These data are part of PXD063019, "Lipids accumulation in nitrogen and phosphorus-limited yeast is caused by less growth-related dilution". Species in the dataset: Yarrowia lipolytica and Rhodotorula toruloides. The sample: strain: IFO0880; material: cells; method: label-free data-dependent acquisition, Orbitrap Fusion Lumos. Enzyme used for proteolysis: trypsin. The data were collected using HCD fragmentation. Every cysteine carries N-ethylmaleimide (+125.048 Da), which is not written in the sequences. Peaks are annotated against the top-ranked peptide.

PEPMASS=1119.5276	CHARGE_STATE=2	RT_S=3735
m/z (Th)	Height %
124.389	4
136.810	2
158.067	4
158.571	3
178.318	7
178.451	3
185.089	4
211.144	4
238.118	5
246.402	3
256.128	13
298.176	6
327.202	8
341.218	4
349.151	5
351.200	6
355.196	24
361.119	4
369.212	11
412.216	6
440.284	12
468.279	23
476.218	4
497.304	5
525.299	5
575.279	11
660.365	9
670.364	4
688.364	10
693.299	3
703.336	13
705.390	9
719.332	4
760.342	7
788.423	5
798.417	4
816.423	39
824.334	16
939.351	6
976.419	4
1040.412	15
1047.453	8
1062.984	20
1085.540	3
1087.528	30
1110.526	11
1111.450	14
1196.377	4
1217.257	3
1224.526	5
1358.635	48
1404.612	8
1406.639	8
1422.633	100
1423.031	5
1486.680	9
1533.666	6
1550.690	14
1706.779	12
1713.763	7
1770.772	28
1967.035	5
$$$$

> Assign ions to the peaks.
- y13, 1422.63
- y13-CH4SO, 1358.64
- b8, 816.42
- prec-CH4SO^2, 1087.53
- y16, 1770.77
- internal PSAV, 355.20
- b5, 468.28
- y20^2, 1062.98
- y7, 824.33
- y9, 1040.41
- y10, 1111.45
- y14, 1550.69
- internal PSA, 256.13
- y16-CH4SO, 1706.78
- a5, 440.28
- prec-H2O^2, 1110.53
- b4, 369.21
- internal PSAVGY, 575.28
- b7, 688.36
- y10-CH4SO, 1047.45
- y13-H2O, 1404.61
- y7-CH4SO, 760.34
- y15, 1713.76
- y14-NH3, 1533.67
- b4-H2O, 351.20
- internal PSAVG, 412.22
- b3, 298.18
- internal GYQ, 349.15
- y11, 1224.53
- internal PSA-H2O, 238.12
- a6, 497.30
- b6, 525.30
- a8, 788.42
- b2, 211.14
- a4, 341.22
- b8-H2O, 798.42
- y9-CH4SO, 976.42
- internal DMGG, 361.12
- y6, 693.30

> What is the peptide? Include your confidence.
- IPSAVGYQPTLATDMGGM[Oxidation]QER	95%
- IPSAVGYQPTLATDM[Oxidation]GGMQER	5%

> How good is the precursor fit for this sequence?
The theoretical value, m/z 1119.5301, yields a relative error of -2.2 ppm.

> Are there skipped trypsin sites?
Count: 0.

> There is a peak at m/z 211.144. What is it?
m/z 211.144 is labelled b2, which refers to the first 2 residues (IP), charge 1+.